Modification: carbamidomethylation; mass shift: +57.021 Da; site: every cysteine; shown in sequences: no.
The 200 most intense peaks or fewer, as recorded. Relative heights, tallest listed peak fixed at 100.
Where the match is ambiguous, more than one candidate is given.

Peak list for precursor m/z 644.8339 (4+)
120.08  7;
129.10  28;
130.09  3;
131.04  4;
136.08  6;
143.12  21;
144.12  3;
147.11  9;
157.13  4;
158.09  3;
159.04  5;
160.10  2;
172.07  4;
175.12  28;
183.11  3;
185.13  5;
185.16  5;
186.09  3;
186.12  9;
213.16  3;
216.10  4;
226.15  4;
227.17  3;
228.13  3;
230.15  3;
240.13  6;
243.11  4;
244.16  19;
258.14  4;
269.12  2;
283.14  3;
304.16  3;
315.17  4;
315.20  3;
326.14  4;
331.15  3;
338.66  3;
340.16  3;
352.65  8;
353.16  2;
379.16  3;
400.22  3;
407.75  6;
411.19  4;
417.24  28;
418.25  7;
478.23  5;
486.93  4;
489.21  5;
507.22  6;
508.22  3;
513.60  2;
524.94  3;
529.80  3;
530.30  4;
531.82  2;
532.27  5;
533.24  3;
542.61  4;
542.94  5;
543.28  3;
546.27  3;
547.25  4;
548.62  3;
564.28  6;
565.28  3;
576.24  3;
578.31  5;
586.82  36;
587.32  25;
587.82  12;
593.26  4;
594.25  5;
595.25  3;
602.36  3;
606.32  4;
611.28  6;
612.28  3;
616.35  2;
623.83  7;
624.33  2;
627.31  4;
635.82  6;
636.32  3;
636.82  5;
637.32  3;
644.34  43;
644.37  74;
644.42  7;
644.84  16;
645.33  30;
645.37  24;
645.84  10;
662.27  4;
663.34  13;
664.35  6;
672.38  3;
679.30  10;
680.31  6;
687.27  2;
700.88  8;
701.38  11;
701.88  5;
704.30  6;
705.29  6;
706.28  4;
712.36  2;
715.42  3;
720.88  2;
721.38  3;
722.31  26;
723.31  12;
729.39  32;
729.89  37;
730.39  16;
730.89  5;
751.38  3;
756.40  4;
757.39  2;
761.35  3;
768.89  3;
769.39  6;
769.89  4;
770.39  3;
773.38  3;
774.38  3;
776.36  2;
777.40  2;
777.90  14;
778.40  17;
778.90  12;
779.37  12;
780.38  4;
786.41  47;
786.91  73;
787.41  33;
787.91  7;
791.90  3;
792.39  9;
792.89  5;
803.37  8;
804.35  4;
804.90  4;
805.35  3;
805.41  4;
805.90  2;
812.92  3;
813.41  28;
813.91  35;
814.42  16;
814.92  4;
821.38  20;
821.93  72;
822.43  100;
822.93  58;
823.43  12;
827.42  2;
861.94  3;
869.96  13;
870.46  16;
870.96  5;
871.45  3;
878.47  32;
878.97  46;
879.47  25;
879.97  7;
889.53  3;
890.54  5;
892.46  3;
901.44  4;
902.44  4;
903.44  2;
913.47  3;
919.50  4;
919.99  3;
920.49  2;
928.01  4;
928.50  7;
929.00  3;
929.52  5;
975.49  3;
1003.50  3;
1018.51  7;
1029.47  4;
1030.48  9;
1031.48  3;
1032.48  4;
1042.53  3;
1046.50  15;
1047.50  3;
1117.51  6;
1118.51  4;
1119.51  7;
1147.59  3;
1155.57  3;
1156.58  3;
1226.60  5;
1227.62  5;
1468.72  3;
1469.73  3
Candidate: [+43.0058]-DGKYSQVLANGLDNKLREDLER
Match confidence: confident, 99%
Calculated mass: 2575.2990 Da | Protein match: Small ribosomal subunit protein uS13 (RPS18, P62269) | Protein's organism: Homo sapiens | Neutral mass: 2575.306 Da | Order not fixed by the main ion series: G2-Y4, L12-D13, K15-E18
Matched peaks: a(1) at 131.04, immonium Y at 136.08, int LA-CO at 157.13, y(1)-NH3 at 158.09, b(1) at 159.04, int NG at 172.07, y(1) at 175.12, int LA at 185.13, int VL-CO at 185.16, int AN at 186.09, int GK at 186.12, int VL at 213.16, int SQ at 216.10, int QV at 228.13, int ANG at 243.11, y(2) at 304.16, int SQV at 315.17, b(3)-H2O at 326.14, b(6)-H2O(2+) at 352.65, b(6)-H2O(2+) M+1 at 353.16, int YSQ at 379.16, y(3)-NH3 at 400.22, b(7)(2+) at 411.19, y(3) at 417.24, y(3) M+1 at 418.25, int YSQV at 478.23, b(4)-H2O at 489.21, b(4) at 507.22, b(4) M+1 at 508.22, y(8)(2+) at 529.80, y(4) at 532.27, b(5)-H2O at 576.24, y(9)-NH3(2+) at 578.31, y(9)(2+) at 586.82, y(9)(2+) M+1 at 587.32, y(9)(2+) M+2 at 587.82, b(5) at 594.25, b(5) M+1 at 595.25, y(10)-NH3(2+) at 635.82, y(10)-NH3(2+) M+1 at 636.32, y(11)(2+) at 700.88, y(11)(2+) M+1 at 701.38, y(11)(2+) M+2 at 701.88, b(6)-H2O at 704.30, b(6)-NH3 at 705.29, b(6)-NH3 M+1 at 706.28, y(12)-NH3(2+) at 720.88, y(12)-NH3(2+) M+1 at 721.38, b(6) at 722.31, b(6) M+1 at 723.31, y(12)(2+) at 729.39, y(12)(2+) M+1 at 729.89, y(12)(2+) M+2 at 730.39, y(12)(2+) M+3 at 730.89, y(13)-H2O(2+) at 777.40, y(13)-NH3(2+) at 777.90, y(13)-NH3(2+) M+1 at 778.40, y(13)-NH3(2+) M+2 at 778.90, y(13)(2+) at 786.41, y(13)(2+) M+1 at 786.91, y(13)(2+) M+2 at 787.41, y(13)(2+) M+3 at 787.91, b(7)-H2O at 803.37, b(7)-NH3 at 804.35, b(7)-NH3 M+1 at 805.35, y(14)-H2O(2+) at 812.92, y(14)-NH3(2+) at 813.41, y(14)-NH3(2+) M+1 at 813.91, y(14)-NH3(2+) M+2 at 814.42, y(14)-NH3(2+) M+3 at 814.92, b(7) at 821.38, y(14)(2+) at 821.93, y(14)(2+) M+1 at 822.43, y(14)(2+) M+2 at 822.93, y(14)(2+) M+3 at 823.43, y(15)-NH3(2+) at 869.96, y(15)-NH3(2+) M+1 at 870.46, y(15)-NH3(2+) M+2 at 870.96, y(15)-NH3(2+) M+3 at 871.45, y(15)(2+) at 878.47, y(15)(2+) M+1 at 878.97, y(15)(2+) M+2 at 879.47, y(15)(2+) M+3 at 879.97, y(7)-NH3 at 913.47, y(16)-NH3(2+) at 919.50, y(16)(2+) at 928.01, y(16)(2+) M+1 at 928.50, y(16)(2+) M+2 at 929.00

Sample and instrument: The analysed material came from Homo sapiens. Sample conditions: clinical group: histologically normal; time: fetal; material: testis; extract: basic reversed-phase peptide fractionation; method: basic reversed-phase fractionation, LTQ Orbitrap Elite; fraction: 14. Proteolysis was carried out with trypsin. These are HCD spectra.